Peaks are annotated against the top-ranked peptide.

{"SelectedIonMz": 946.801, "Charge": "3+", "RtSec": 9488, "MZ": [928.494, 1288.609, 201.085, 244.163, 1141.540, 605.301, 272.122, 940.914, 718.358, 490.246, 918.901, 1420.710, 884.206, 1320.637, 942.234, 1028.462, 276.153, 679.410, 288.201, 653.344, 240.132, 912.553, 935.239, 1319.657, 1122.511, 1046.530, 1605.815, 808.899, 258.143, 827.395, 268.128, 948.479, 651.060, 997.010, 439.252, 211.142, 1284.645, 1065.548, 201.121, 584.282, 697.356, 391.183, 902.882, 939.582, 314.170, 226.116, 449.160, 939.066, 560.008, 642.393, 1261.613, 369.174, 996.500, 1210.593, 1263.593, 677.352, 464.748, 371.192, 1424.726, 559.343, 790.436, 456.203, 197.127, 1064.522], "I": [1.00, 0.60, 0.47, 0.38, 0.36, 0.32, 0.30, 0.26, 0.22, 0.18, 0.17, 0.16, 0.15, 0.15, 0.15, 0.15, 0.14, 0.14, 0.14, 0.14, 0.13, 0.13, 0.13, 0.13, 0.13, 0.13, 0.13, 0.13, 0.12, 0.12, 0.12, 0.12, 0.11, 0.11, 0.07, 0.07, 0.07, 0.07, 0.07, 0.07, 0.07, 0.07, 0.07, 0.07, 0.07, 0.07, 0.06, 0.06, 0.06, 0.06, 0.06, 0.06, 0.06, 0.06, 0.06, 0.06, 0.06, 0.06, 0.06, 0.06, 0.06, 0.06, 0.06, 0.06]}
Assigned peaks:
* 928.494 = y(8)
* 201.085 = b(2)
* 272.122 = b(3)
* 718.358 = y(6)
* 490.246 = y(4)
* 1420.710 = y(12)
* 276.153 = y(2)
* 653.344 = internal PLLDVD
* 1319.657 = y(11)
* 1605.815 = y(14)
* 258.143 = y(2)-H2O
* 997.010 = y(18)^2+ iso1
* 439.252 = internal PLLD
* 391.183 = y(3)
* 314.170 = internal DVV
* 449.160 = internal AFDD
* 996.500 = y(18)^2+
* 1210.593 = y(22)^2+
* 464.748 = y(8)^2+
* 371.192 = internal DVVG
Peptide: AEAFDDVVGETVGKTDYIPLLDVDEK
P(correct): 90%
Elemental formula: C126H196N28O46
Calculated mass: 2837.3859 Da
Explained intensity: 39%
Cleavages seen: 12 of 25
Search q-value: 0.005
Observed mass: 2837.381 Da
Termini: one end was not made by the enzyme

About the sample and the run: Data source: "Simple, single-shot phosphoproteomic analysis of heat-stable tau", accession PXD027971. Species listed for the study: Macaca mulatta and Rattus norvegicus. Sample conditions: material: dorsolateral prefrontal cortex; time: 28.6 years of age; age group: aged; extract: heat-stable fraction, total lysate (unenriched). Proteins were digested with trypsin. Source instrument: Q Exactive.